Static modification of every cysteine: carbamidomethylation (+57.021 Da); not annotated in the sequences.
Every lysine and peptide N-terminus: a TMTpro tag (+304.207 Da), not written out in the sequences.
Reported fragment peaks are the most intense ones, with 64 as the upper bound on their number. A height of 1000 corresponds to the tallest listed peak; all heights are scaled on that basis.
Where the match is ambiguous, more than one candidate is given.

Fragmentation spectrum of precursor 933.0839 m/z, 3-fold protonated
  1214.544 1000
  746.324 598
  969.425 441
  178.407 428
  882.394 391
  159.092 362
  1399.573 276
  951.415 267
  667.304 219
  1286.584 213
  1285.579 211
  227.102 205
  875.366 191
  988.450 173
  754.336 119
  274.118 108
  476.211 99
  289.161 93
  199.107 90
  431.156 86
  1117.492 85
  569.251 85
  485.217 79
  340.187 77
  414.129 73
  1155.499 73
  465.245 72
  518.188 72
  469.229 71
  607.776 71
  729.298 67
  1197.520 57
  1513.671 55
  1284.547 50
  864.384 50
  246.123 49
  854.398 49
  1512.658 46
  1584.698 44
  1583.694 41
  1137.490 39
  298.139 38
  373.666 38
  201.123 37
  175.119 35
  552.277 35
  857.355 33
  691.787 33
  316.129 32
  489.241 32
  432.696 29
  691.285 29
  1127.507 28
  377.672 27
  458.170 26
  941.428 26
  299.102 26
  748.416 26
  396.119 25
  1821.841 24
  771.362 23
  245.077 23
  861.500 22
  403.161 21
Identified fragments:
- 175.119: y1 +R
- 289.161: y2 +N
- 489.241: y4 +AE
- 746.324: y6 +PC
- 373.666: y6++
- 875.366: y7 +E
- 988.450: y8 +I
- 1117.492: y9 +E
- 1214.544: y10 +P
- 607.776: y10++
- 1285.579: y11 +A
- 465.245: b1 +C
- 552.277: b2 +S
- 667.304: b3 +D
- 754.336: b4 +S
- 882.394: b5 +Q
- 969.425: b6 +S
- 1155.499: b7 +W
- 1284.547: b8 +E
- 1399.573: b9 +D
- 1512.658: b10 +I
- 1583.694: b11 +A
- 729.298: y6-NH3
- 857.355: y7-H2O
- 1197.520: y10-NH3
- 864.384: b5-H2O
- 951.415: b6-H2O
- 1137.490: b7-H2O
- 854.398: a5
- 941.428: a6
- 1127.507: a7
- 199.107: internal PE-CO
- 227.102: internal PE
- 245.077: internal ED
- 246.123: internal SW-CO
- 274.118: internal SW
- 298.139: internal APE
- 316.129: internal WE
- 340.187: internal PEI
- 403.161: internal SWE
- 431.156: internal WED
- 458.170: internal EPCA
- 469.229: internal PEIE
- 518.188: internal SWED
- 159.092: imm. W
- 1286.584: y11 isotope
- 1513.671: b10 isotope
- 1584.698: b11 isotope
Match: CSDSQSWEDIAPEIEPCAENR (very strong, 99%)
Calculated mass: 2796.2292 Da | Error: +0.3 ppm | Cleavages seen: 18 of 20 | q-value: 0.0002 | Source protein: TP53-binding protein 1 (TP53BP1, Q12888) | Position in protein: 781-801 | Taxon: Homo sapiens | Stretches of unproven order: P16-C17, A18-E19

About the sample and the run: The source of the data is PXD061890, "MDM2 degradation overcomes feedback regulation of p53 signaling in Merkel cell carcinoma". The sample material stems from Homo sapiens. Proteins were proteolysed with trypsin. Precursors were fragmented using HCD; instrument: Orbitrap Fusion Lumos.